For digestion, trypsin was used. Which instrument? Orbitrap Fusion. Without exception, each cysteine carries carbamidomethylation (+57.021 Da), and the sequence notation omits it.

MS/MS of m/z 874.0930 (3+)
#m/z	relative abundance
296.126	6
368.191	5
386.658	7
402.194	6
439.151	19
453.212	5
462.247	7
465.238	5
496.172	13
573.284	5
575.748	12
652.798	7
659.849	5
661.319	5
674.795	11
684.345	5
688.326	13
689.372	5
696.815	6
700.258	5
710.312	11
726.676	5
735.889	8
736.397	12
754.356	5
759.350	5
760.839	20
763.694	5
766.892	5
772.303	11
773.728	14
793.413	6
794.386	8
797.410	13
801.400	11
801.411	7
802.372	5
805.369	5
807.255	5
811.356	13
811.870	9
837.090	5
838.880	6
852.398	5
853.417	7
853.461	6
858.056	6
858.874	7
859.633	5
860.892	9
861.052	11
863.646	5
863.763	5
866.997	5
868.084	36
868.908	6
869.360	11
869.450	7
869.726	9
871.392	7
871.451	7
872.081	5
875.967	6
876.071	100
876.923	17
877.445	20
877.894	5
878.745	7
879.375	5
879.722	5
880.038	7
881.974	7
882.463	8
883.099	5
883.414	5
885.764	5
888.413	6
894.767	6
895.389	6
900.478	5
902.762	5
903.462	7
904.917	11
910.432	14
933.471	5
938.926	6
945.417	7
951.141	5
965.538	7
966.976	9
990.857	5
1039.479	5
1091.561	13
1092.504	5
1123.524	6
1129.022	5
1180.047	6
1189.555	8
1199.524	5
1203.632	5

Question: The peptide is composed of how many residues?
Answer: Number of residues: 25.

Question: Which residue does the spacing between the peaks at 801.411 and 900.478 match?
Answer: The separation is 99.067, consistent with valine (V) at residue mass 99.068.

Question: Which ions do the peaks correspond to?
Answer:
688.326: y6
801.411: y7 +L
900.478: y8 +V
735.889: y14++
1091.561: y21++
773.728: y22+++ +H
439.151: b4
496.172: b5 +G
700.258: b7 +FG
575.748: b11++
674.795: b13++ +PT
710.312: b14++ +A
760.839: b15++ +T
811.356: b16++ +T
860.892: b17++ +V
910.432: b18++ +V
966.976: b19++ +L
1123.524: b22++ +PES
882.463: y8-H2O
802.372: b16-H2O++
1180.047: b23-H2O++
868.084: precursor-H2O+++
736.397: y14++ M+1

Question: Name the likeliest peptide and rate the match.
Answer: {"DDAHGFGALEHPTATTVVLPESMPK": "99%"}